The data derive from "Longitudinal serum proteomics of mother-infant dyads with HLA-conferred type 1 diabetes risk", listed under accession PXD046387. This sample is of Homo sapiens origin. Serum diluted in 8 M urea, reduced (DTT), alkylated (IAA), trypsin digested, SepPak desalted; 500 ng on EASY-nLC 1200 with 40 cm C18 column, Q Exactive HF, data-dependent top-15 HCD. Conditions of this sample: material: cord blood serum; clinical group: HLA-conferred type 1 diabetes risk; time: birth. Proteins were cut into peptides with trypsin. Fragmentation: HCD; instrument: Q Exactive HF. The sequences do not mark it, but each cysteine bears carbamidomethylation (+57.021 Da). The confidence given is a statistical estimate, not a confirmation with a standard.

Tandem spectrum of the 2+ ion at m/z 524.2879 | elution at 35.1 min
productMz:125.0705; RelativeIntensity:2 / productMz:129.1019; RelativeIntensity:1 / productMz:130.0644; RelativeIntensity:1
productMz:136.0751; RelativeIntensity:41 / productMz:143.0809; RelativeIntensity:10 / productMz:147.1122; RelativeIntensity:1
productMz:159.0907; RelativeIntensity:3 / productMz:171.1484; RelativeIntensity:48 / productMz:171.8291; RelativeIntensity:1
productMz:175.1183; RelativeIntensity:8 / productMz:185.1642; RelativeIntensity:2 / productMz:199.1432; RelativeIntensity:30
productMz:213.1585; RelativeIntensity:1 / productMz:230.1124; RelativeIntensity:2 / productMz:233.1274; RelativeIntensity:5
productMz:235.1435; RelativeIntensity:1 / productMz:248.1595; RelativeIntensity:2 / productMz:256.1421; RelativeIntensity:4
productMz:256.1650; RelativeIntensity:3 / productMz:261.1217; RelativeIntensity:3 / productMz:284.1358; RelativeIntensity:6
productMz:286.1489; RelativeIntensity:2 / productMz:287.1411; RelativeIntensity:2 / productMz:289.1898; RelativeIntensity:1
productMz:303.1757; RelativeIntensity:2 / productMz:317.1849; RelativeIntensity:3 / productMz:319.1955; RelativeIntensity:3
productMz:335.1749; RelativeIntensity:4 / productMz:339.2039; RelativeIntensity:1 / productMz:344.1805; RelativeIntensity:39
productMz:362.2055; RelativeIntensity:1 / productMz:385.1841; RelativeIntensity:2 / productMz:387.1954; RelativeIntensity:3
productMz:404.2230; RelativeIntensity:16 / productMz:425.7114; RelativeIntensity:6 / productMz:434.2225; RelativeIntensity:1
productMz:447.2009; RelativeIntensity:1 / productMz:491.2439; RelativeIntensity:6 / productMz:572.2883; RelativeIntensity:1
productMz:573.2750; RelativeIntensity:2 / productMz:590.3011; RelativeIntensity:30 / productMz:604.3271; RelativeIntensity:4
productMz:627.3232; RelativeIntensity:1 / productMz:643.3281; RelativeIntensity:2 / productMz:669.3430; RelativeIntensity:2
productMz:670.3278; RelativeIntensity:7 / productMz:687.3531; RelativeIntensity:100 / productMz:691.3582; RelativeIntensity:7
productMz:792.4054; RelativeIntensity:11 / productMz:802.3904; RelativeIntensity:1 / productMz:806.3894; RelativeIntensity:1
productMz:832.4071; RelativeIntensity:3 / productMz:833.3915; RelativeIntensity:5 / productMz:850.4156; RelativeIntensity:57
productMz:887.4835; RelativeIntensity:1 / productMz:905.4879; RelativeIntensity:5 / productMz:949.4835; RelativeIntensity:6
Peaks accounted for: 129.1019 (y1-H2O), 143.0809 (b1), 147.1122 (y1), 248.1595 (y2), 256.1650 (b2), 319.1955 (y3), 339.2039 (b3-H2O), 434.2225 (y4), 491.2439 (y5), 604.3271 (y6), 691.3582 (y7), 792.4054 (y8), 887.4835 (y9-H2O), 905.4879 (y9)
Sequence: [Carbamyl]-VLTSLGDATK
Conf.: low